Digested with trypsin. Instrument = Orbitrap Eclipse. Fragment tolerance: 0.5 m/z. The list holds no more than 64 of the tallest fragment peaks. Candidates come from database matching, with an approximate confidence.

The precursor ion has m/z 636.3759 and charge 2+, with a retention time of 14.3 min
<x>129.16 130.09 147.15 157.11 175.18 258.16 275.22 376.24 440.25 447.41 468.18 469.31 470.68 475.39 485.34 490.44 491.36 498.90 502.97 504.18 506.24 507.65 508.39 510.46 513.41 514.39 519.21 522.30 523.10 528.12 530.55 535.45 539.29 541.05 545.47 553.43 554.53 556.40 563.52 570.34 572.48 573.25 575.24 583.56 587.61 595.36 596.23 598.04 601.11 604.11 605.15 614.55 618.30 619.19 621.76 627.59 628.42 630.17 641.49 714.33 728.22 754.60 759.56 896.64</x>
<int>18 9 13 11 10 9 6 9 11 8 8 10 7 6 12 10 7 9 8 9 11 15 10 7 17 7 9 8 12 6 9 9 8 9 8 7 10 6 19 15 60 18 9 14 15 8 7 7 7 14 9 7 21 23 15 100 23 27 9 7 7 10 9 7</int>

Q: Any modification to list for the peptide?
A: No modification to report.

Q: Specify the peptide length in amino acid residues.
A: 11 residues.

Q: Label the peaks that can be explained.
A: 147.15 y1 +K; 275.22 y2 +Q; 376.24 y3 +T; 447.41 y4 +A; 759.56 y7 +KLA; 513.41 b4; 641.49 b5 +K; 754.60 b6 +L; 896.64 b8 +AA; 258.16 y2-NH3; 614.55 y6-NH3; 485.34 a4; 129.16 a1 or y1-H2O; 627.59 precursor-H2O 2+; 514.39 b4 isotope

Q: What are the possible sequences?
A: RLQDKLAATQK (confidence 99%)

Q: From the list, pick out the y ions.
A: y1, y2, y3, y4 and y7.

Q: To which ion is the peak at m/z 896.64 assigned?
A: m/z 896.64: b8, the first 8 residues (RLQDKLAA), charge 1+.

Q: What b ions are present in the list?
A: b4, b5, b6 and b8.